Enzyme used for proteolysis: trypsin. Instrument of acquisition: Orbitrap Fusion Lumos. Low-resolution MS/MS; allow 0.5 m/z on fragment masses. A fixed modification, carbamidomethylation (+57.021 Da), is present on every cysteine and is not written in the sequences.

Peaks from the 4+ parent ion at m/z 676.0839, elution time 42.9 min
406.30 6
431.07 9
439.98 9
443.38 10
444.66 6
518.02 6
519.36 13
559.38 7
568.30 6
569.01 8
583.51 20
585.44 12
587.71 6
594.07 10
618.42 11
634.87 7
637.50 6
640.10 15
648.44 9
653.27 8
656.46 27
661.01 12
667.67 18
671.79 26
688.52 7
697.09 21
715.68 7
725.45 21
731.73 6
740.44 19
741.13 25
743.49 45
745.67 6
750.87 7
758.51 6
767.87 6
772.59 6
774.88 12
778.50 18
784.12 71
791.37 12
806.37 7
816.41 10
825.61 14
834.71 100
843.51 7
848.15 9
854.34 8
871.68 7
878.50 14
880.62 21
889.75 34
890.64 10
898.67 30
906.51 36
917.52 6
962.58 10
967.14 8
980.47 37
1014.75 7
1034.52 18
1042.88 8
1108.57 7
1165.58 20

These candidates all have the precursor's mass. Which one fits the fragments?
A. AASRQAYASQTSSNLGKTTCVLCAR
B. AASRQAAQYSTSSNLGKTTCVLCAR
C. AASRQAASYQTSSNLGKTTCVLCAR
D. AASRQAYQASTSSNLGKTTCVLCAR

Option C: AASRQAASYQTSSNLGKTTCVLCAR. Count of matched b and y ions: 24 for A, 23 for B, 27 for C and 22 for D.

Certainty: 0.99
Ion assignments: 834.71: y15 2+, 784.12: y14 2+, 743.49: b8, 980.47: y8, 906.51: b9, 889.75: y16-H2O 2+, 898.67: y16 2+, 656.46: b7, 671.79: precursor-H2O 4+, 725.45: b8-H2O, 697.09: y12 2+, 1165.58: y10, 583.51: y10 2+, 740.44: y13 2+, 1034.52: b10, 778.50: y6, 640.10: y11 2+, 878.50: a9, 825.61: y15-H2O 2+, 519.36: y4, 585.44: b6, 618.42: y5, 962.58: b19 2+ or y8-H2O, 1108.57: y9, 406.30: y3